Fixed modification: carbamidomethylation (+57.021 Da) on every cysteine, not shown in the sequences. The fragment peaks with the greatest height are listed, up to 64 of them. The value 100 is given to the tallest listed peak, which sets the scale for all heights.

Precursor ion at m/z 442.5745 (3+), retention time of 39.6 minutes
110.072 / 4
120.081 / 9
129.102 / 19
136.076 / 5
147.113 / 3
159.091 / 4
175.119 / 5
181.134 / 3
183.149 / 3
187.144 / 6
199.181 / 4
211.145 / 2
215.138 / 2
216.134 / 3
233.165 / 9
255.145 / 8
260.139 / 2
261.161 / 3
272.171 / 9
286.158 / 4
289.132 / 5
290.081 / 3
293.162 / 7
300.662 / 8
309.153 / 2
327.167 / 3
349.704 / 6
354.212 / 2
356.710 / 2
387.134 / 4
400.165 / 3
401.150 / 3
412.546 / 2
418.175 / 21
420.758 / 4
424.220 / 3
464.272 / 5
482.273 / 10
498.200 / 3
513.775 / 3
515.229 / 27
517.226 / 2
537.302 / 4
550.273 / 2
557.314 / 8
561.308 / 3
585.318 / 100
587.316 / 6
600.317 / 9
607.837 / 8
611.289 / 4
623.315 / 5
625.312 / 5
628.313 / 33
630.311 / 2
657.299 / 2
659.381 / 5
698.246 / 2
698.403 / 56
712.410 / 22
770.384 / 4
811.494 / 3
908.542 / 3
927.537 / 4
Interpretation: KCEPIIMT[-18.0106]VPR
Chance of being right: 85%
Other candidates: none close
Calculated mass: 1324.6995 Da
Error: +1.6 ppm
Intensity explained: 60%
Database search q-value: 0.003
Annotated peaks:
ion	m/z
y1	175.119
int. PI-CO	183.149
int. PI	211.145
y2-NH3	255.145
y2	272.171
b2	289.132
int. CE	290.081
y5++	293.162
y6++	349.704
y3-NH3	354.212
int. CEP	387.134
b3-H2O	400.165
b3-NH3	401.150
b3	418.175
b4-NH3	498.200
b4	515.229
y5	585.318
a5	600.317
b5-NH3	611.289
b5	628.313
y6	698.403
y8	908.542

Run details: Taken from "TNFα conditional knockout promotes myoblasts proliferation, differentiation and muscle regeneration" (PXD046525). Sample from Mus musculus. Recorded for this sample: material: primary myoblasts; genotype: floxed control (Tnf flox); time: 2 days differentiation; extract: nuclear protein fraction. Digestion of the proteins employed trypsin. Tandem mass spectra were obtained on Orbitrap Exploris 480 by means of HCD fragmentation.